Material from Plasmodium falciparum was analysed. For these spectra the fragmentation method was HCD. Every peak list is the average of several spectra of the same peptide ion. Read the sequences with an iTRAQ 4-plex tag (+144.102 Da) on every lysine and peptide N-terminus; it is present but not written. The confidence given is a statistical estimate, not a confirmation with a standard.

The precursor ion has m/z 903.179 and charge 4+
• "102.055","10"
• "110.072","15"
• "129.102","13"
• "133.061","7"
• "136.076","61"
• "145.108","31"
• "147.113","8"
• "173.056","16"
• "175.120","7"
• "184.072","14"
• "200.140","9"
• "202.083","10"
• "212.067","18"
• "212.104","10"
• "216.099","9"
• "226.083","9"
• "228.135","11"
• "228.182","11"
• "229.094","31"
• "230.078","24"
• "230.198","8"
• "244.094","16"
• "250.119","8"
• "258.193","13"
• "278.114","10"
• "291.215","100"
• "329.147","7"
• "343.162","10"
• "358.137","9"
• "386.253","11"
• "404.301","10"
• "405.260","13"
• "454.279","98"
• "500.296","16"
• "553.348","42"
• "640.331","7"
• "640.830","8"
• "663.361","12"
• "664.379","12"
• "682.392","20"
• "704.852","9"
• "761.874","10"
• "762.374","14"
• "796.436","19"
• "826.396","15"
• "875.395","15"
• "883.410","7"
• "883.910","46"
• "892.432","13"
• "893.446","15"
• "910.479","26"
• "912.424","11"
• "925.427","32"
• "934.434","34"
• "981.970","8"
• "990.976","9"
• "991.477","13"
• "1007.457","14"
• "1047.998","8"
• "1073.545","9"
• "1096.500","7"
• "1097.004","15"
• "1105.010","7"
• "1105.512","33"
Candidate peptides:
* IQNYNDDKENEDTINDVNNYNNEVYK	near certain
Modified residues: only the fixed ones; Calculated monoisotopic mass: 3608.6868 Da; Backbone bonds with an ion: 22 of 25
Identified fragments: {"102.055": "immonium E", "136.076": "immonium Y", "145.108": "tag ion", "200.140": "int IN-CO", "202.083": "int ND-CO", "216.099": "int EN-CO", "226.083": "int EN-H2O", "228.135": "int IN", "229.094": "int NN", "230.078": "int ND", "230.198": "a1", "244.094": "int EN", "250.119": "int NY-CO", "258.193": "b1", "278.114": "int NY", "291.215": "y1", "329.147": "int NDV", "343.162": "int IND", "358.137": "int NNE", "386.253": "b2", "454.279": "y2", "500.296": "b3", "553.348": "y3", "640.331": "b8(2+)", "640.830": "b8(2+) iso1", "663.361": "b4", "664.379": "y4-H2O", "682.392": "y4", "704.852": "b9(2+)", "761.874": "b10(2+)", "762.374": "b10(2+) iso1", "796.436": "y5", "826.396": "b11(2+)", "883.910": "b12(2+)", "892.432": "b6", "893.446": "y6-NH3", "910.479": "y6", "925.427": "b13-H2O(2+)", "934.434": "b13(2+)", "981.970": "b14-H2O(2+)", "990.976": "b14(2+)", "991.477": "b14(2+) iso1", "1007.457": "b7", "1047.998": "b15(2+)", "1073.545": "y7", "1096.500": "b16-H2O(2+)", "1097.004": "b16-NH3(2+)", "1105.512": "b16(2+)"}